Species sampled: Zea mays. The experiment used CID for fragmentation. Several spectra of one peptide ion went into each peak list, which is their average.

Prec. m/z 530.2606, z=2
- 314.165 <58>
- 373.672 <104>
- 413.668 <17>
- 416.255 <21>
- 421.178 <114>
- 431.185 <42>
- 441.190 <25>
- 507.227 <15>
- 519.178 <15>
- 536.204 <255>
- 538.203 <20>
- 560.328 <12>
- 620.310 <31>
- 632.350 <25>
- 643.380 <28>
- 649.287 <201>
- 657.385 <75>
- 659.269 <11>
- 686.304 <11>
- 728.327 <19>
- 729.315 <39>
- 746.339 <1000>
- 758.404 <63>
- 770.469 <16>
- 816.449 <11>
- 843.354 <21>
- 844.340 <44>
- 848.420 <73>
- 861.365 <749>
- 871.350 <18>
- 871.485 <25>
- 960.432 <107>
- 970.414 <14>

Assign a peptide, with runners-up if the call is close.
VVDPIDMDR, 99%

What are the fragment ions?
b3: 314.165
y6²⁺: 373.672
y3: 421.178
y7²⁺: 431.185
internal-DPID: 441.190
y4-NH3: 519.178
y4: 536.204
y5: 649.287
y6-H2O: 728.327
y6-NH3: 729.315
y6: 746.339
y7-H2O: 843.354
y7-NH3: 844.340
y7: 861.365
y8: 960.432